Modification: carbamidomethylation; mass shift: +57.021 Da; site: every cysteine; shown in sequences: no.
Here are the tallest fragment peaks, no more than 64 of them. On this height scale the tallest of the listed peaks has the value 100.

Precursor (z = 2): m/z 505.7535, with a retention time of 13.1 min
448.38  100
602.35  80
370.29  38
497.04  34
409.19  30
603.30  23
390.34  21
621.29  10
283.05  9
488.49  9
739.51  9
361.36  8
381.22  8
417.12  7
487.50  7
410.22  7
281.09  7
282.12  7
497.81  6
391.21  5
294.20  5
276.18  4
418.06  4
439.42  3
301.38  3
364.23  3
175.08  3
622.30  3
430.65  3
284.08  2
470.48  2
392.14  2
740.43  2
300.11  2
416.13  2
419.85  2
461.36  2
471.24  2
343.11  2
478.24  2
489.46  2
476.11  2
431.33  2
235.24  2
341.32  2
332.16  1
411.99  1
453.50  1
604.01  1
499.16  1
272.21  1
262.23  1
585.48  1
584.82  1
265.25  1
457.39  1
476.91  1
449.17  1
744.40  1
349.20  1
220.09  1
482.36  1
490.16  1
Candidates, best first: {"DGVHPDKSR": "99%"}
Chemical formula: C41H67N15O15 | Theoretical neutral mass: 1009.4941 Da | Error: -1.6 ppm | Explained intensity: 69% | Backbone bonds with an ion: 5 of 8 | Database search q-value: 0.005 | Source protein: 8-oxo-(d)GTP phosphatase (mutT1, P9WIY3) | Location: 277-285 | Neutral mass: 1009.492 Da | Order not shown by the fragments: G2-V3, P5-D6, K7-S8
Matched peaks:
448.38 y8++
602.35 y5
370.29 y6++
497.04 precursor-H2O++
409.19 b4
390.34 y3
621.29 b6
739.51 y6
361.36 y6-H2O++
381.22 a4
410.22 b4 13C
175.08 y1
622.30 b6 13C
740.43 y6 13C

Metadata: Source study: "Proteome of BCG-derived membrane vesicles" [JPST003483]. The sample was prepared from Mycobacterium tuberculosis variant bovis BCG. The sample: strain: BCG; material: membrane vesicles; extract: SDS-PAGE in-gel tryptic digest. For digestion, trypsin was used. Measured on LTQ Orbitrap Velos Pro. The fragment scans are low resolution (about ±0.5 m/z).